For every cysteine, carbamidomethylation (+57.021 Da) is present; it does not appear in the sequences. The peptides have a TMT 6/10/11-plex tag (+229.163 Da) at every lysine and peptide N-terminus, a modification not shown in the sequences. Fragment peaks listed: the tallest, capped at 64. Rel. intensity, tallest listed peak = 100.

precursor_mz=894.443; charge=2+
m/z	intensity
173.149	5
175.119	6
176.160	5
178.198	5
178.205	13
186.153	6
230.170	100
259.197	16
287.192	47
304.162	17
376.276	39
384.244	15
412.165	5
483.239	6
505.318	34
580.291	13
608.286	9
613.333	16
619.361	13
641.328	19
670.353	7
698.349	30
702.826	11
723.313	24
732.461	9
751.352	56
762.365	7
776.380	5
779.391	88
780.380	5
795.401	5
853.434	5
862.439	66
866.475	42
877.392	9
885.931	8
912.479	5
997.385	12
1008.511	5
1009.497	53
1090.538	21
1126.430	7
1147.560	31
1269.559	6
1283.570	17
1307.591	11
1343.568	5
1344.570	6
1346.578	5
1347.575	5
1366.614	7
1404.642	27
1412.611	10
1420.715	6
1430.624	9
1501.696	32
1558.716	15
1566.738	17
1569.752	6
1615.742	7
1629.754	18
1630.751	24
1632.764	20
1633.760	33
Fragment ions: y1 +K (376.276), y2 +E (505.318), y3 +N (619.361), y4 +C (779.391), y7 +PVN[Deamidated] (1090.538), y8 +G (1147.560), y9 +C (1307.591), y10 +P (1404.642), y10^2 (702.826), y11 +P (1501.696), y11^2 (751.352), b1 +G (287.192), b2 +P (384.244), b4 +PC (641.328), b5 +G (698.349), b6 +P (795.401), b8 +VN[Deamidated] (1009.497), b10 +CN (1283.570), b11 +E (1412.611), y4-17 (762.365), y5-17 (877.392), a1 (259.197), a4 (613.333), a5 (670.353), parent-17^2 (885.931), PPCG internal (412.165), PPCGPV internal (608.286), cleaved tag (230.170)
Call: GPPCGPVN[Deamidated]CNEK
Certainty: near certain, 99%
Mods: deamidation on N8; Monoisotopic mass: 1786.8748 Da; Matched intensity: 62%; Backbone bonds with an ion: 10 of 11; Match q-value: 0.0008; Protein's organism: Mus musculus

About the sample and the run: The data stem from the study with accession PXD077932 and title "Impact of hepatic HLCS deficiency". Sample organism: Mus musculus. Sample conditions: run type: fraction series; material: liver; genotype: Hlcs floxed; time: 24 h fasted; tmt mix: eGFP-injected control and iCre-injected Hlcs liver knockout; fraction: 18. Enzymatic digestion was performed using trypsin. How were the spectra acquired? On Orbitrap Fusion Lumos, using HCD.